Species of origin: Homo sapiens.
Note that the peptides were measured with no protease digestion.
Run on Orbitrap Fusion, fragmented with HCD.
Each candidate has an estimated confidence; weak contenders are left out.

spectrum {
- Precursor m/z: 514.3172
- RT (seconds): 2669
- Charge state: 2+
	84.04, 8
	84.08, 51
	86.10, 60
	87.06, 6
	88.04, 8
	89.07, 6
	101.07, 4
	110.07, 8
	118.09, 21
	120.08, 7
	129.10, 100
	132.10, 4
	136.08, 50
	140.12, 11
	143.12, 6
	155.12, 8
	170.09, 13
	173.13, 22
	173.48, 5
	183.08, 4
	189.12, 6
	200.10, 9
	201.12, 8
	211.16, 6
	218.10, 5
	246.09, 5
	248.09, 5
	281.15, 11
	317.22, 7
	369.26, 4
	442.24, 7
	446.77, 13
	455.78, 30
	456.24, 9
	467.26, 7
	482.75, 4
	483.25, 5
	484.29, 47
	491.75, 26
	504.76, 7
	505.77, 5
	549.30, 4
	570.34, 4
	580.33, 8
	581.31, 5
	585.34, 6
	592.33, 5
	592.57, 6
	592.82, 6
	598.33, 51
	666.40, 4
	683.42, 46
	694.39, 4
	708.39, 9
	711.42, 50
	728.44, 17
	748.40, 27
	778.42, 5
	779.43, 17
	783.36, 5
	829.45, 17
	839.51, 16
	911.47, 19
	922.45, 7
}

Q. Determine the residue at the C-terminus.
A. Valine, V.

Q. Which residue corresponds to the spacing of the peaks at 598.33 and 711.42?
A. The gap is 113.09, which matches leucine or isoleucine (L/I), residue mass 113.08.

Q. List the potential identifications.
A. RVLDNIKAV (0.99)

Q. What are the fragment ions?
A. y1 118.09, y2 189.12, y3 317.22, b3 369.26, b4 484.29, b5 598.33, b6 711.42, b7 839.51, b8++ 455.78, b4-NH3 467.26, b5-NH3 581.31, b6-NH3 694.39, b8-H2O++ 446.77, a5 570.34, a6 683.42, K-NH3 immonium 84.08, L/I immonium 86.10, N immonium 87.06, D immonium 88.04

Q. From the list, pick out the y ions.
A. y1, y2 and y3.